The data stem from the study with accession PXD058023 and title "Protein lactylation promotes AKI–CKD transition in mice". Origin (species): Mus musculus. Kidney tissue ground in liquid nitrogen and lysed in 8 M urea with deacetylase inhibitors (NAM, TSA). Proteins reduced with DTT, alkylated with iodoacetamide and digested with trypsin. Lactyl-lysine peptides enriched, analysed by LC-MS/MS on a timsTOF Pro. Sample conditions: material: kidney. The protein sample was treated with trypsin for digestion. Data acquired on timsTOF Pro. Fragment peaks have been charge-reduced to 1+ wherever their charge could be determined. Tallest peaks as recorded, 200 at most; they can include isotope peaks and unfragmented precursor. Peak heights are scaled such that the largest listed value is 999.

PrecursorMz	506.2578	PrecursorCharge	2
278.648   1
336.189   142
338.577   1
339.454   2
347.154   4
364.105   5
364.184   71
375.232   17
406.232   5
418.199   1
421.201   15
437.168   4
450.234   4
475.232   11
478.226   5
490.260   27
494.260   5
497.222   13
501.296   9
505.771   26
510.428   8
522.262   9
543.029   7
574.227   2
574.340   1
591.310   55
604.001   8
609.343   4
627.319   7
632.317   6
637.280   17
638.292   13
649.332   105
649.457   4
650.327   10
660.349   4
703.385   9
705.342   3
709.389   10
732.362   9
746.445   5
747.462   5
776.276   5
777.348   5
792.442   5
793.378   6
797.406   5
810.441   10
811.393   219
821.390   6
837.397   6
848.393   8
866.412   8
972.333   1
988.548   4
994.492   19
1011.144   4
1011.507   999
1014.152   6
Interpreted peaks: 375.232 -> y(3) +LSR; 490.260 -> y(4) +D; 591.310 -> y(5) +T; 811.393 -> y(7) +YG; 364.184 -> b(2) +K(lac)Y; 421.201 -> b(3) +G; 522.262 -> b(4) +T; 637.280 -> b(5) +D; 837.397 -> b(7) +LS; 793.378 -> y(7)-H2O; 347.154 -> b(2)-NH3; 732.362 -> b(6)-H2O; 336.189 -> a(2); 494.260 -> a(4); 1011.507 -> p; 437.168 -> int(YGTD)
Best match: K(lac)YGTDLSR [75%]
Observed mass: 1010.501 Da